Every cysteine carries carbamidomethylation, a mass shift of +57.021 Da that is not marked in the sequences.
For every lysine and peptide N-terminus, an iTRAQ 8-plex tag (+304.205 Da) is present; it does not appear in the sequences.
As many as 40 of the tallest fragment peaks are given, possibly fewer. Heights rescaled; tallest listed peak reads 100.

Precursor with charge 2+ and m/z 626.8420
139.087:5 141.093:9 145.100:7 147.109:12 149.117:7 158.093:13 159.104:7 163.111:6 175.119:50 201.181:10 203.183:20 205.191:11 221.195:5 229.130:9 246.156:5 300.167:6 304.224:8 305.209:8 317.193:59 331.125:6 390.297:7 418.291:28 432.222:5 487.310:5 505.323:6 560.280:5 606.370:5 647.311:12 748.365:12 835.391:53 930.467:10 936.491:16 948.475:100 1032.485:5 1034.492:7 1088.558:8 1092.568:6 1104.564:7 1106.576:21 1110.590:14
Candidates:
  LSTSQDAAR, probability 0.99
PTMs: only the fixed ones | Molecular formula: C44[13C]7H89N16[15N]O19 | Theoretical neutral mass: 1251.6726 Da | Precursor mass error: -2.5 ppm | Share of listed intensity explained: 51% | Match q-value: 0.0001
Fragment matches:
317.19,y3
835.39,y8
175.12,y1
418.29,b1
936.49,b6
158.09,y1-NH3
647.31,y6
748.37,y7
229.13,y2-NH3
390.30,a1
331.13,int(SQD)
300.17,y3-NH3
505.32,b2
487.31,b2-H2O
560.28,y5
606.37,b3
246.16,y2
432.22,y4

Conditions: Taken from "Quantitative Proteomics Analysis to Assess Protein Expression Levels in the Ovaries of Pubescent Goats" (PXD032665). Organism(s): Capra hircus. The sample: strain: Anhui white goat; material: ovary; itraq mix: prepubertal and pubertal ovaries. Digestion enzyme: trypsin. MS instrument: Q Exactive HF.